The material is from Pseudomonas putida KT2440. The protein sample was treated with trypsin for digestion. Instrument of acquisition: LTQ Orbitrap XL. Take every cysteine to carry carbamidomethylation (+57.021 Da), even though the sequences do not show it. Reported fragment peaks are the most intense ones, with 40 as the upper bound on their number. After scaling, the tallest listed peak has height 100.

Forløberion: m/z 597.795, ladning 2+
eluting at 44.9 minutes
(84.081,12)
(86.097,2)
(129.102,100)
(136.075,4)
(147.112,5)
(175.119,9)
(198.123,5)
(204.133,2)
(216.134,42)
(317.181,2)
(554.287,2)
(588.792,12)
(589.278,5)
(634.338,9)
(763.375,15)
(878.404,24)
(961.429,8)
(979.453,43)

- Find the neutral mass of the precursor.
  Take the m/z, subtract 1.00728, multiply what remains by 2, and you get 1193.575 Da.

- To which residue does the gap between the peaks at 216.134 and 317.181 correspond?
  Subtraction gives 101.047, which matches the residue mass of threonine (T) (101.048).

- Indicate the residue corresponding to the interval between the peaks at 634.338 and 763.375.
  The two peaks differ by 129.037; this matches glutamate (E), residue mass 129.043.

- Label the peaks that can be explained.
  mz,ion
175.119,y1 +R
634.338,y5
763.375,y6 +E
878.404,y7 +N[+0.9840]
979.453,y8 +T
216.134,b2 +SK
317.181,b3 +T
198.123,b2-H2O
588.792,p-H2O^2
589.278,p-NH3^2
84.081,immonium K-NH3
86.097,immonium L/I

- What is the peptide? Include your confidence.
  SKTN[+0.9840]ESLMQR
Match confidence: very strong
Competing matches: -

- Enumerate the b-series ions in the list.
  b2 and b3.